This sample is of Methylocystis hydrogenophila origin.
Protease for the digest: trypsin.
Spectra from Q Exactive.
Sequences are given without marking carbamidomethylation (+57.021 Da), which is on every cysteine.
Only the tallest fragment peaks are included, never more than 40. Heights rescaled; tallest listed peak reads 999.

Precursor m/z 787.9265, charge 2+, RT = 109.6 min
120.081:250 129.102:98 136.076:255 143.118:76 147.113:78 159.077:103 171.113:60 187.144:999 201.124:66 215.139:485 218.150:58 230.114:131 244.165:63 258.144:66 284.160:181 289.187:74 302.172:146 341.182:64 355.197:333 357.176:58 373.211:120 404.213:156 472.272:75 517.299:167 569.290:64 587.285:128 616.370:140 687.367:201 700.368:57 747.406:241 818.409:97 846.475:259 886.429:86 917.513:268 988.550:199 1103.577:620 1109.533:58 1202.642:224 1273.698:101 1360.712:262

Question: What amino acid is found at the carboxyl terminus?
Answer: Lysine [K].

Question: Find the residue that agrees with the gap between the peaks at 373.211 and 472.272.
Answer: Spacing 99.061 -> valine (V), residue mass 99.068.

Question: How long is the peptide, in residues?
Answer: Peptide length = 16 residues.

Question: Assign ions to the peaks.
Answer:
- y1, 147.11
- y2, 218.15
- y3, 289.19
- y4, 404.21
- y5, 517.30
- y6, 616.37
- y7, 747.41
- y8, 846.48
- y9, 917.51
- y10, 988.55
- y11, 1103.58
- y12, 1202.64
- y13, 1273.70
- y14, 1360.71
- b2, 215.14
- b3, 302.17
- b4, 373.21
- b5, 472.27
- y1-18, 129.10
- y2-17, 201.12
- b3-18, 284.16
- b4-18, 355.20
- b6-18, 569.29
- a2, 187.14
- AV-28 internal, 143.12
- SA internal, 159.08
- AV internal, 171.11
- SAV internal, 258.14
- AVDA internal, 357.18

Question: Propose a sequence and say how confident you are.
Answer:
1. TLSAVDAAVMVIDAAK (99%)

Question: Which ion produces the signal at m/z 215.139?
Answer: The ion at m/z 215.139 is b2, corresponding to the first 2 residues (TL), charge 1+.

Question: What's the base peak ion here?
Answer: At m/z 187.144 the ion is a2, which denotes the first 2 residues (TL), charge 1+, minus CO.

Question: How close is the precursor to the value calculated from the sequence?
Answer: m/z calculated: 787.9265. Resulting error: -0.1 ppm.